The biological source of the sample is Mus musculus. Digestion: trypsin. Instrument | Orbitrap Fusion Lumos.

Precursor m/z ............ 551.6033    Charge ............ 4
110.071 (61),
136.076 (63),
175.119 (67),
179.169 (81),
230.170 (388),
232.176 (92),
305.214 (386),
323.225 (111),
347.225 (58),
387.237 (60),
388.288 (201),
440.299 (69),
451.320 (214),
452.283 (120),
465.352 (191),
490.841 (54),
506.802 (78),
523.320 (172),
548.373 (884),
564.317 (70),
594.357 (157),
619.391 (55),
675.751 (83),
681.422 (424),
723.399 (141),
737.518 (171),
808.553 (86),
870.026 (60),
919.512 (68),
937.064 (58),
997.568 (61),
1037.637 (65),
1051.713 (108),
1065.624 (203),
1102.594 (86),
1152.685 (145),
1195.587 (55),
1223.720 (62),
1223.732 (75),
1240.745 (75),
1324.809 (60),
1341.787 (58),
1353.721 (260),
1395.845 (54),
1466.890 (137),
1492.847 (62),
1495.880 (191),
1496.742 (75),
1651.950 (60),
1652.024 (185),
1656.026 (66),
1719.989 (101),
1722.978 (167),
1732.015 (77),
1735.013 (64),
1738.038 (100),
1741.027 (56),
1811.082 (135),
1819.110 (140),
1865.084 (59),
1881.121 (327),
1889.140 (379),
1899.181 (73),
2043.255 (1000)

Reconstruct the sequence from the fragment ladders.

The neutral mass is 2202.384 Da for the 4+ precursor at m/z 551.6033.

Beginning at water plus a proton (19.018), read the y ions from the C-terminus:
y1 451.320: +432.302 = K(+304.21)
y2 548.373: +97.053 = P
y4 1051.713: +503.340 = possibly A + K(+304.21) (order not shown)
y(n) 1324.809: +273.096 = possibly S + W (order not shown)
y(n) 1395.845: +71.036 = A
y(n) 1466.890: +71.045 = A
Spacing between the final y ion and MH+: 736.50 = K(+304.21) with the terminal +304.21

b series, N-terminal end first, starting from the mass of a proton (1.007):
b1 737.518: +736.511 = K(+304.21) with the terminal +304.21
b2 808.553: +71.035 = A
b(n) 1152.685: +344.132 = a stretch of undetermined residues
b(n) 1223.720: +71.035 = A
b(n) 1656.026: +432.306 = K(+304.21)
Whole peptide (MH+, less water) minus the last b ion: 529.35 = possibly K(+304.21) + P (order not shown)

Sequence with mass gaps: (+304.21)-K(+304.21)AA(273.096 Da)AK(+304.21)PK(+304.21).

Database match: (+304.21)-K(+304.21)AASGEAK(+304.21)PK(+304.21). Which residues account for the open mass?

The gap of 273.096 is SGE, calculated 273.096.
The whole peptide comes to 2202.384 Da, against 2202.384 measured.

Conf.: near certain
Identified fragments:
548.373: y2
305.214: whole tag
451.320: y1
737.518: b1
1152.685: b6
1466.890: y9
1051.713: y4
808.553: b2
440.299: b3++
1656.026: b8
1223.720: b7
1324.809: y7
619.391: y6++
490.841: y3++
1395.845: y8